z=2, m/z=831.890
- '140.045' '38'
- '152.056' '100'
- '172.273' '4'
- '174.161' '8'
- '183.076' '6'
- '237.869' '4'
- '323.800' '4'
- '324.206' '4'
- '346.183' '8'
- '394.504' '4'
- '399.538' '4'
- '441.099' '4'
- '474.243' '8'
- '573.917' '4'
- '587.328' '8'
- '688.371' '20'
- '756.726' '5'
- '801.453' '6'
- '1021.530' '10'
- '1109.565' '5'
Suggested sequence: [Gln->pyro-Glu]-QAEENSGYLTLQGNR - near certain
Modified residues: cyclisation to pyroglutamate on the N-terminus
Molecular formula: C69H107N21O27
Backbone bonds with an ion: 7 of 14
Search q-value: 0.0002
Protein's organism: Caenorhabditis elegans
Observed mass: 1661.765 Da
Order taken from the database: Q1-A2, E3-S6, G7-Y8, G13-R15
Fragment annotation:
- '140.045' '38' unassigned
- '152.056' '100' unassigned
- '172.273' '4' unassigned
- '174.161' '8' unassigned
- '183.076' '6' b2
- '237.869' '4' unassigned
- '323.800' '4' unassigned
- '324.206' '4' unassigned
- '346.183' '8' y3
- '394.504' '4' unassigned
- '399.538' '4' unassigned
- '441.099' '4' unassigned
- '474.243' '8' y4
- '573.917' '4' unassigned
- '587.328' '8' y5
- '688.371' '20' y6
- '756.726' '5' unassigned
- '801.453' '6' y7
- '1021.530' '10' y9
- '1109.565' '5' unassigned

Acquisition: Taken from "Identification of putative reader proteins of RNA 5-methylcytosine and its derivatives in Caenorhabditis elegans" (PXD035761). Derived from Caenorhabditis elegans. Experimental condition: material: whole worm lysate, RNA bait pulldown; time: gravid adult; medium: NGM plates with E. coli HB101. Cleaved with trypsin. The instrument was Q Exactive. Peaks come from MaxQuant's processed lists, in which most multiply charged fragments are given as 1+.